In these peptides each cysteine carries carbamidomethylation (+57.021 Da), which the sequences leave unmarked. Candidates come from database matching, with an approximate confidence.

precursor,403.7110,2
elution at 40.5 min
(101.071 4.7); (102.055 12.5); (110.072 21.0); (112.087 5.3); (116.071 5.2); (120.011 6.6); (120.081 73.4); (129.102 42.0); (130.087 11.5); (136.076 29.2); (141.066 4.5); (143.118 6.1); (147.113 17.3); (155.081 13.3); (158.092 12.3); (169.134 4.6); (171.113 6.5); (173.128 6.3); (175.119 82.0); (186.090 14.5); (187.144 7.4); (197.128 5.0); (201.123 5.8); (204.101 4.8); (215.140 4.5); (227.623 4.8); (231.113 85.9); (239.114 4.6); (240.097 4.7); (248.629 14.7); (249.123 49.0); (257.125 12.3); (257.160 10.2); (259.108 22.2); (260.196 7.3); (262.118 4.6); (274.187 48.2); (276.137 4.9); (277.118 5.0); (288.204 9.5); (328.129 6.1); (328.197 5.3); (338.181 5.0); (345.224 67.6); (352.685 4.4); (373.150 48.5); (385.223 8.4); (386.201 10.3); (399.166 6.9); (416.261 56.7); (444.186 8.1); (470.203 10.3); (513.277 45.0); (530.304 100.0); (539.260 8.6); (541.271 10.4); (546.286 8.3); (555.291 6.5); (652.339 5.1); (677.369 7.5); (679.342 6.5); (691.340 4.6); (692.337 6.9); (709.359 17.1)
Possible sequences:
  EFNAAVR [99%]
Modified residues: none | Chemical formula: C35H55N11O11 | Calculated mass: 805.4083 Da | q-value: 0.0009 | Protein match: GPI-linked NAD(P)(+)--arginine ADP-ribosyltransferase 1 (Art1, Q60935) | Protein's organism: Mus musculus | Neutral mass: 805.407 Da | Residues the ladder does not order: none
Assigned peaks: 530.304 is y5, 175.119 is y1, 120.081 is F immonium, 345.224 is y3, 416.261 is y4, 249.123 is a2, 373.150 is b3-18, 274.187 is y2, 513.277 is y5-17, 259.108 is b2-18, 102.055 is a1, 257.125 is int(NAA), 158.092 is y1-17, 257.160 is y2-17, 444.186 is b4-18, 677.369 is y6, 171.113 is int(AV), 143.118 is int(AV-28), 328.197 is y3-17, 112.087 is R-17 immonium, 277.118 is b2, 262.118 is int(FN)

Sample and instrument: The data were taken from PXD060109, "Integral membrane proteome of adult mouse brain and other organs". Taxonomy: Mus musculus. Experimental condition: genotype: wild type; material: heart; extract: integral membrane fraction (carbonate-extracted); time: adult. Proteolysis was carried out with trypsin.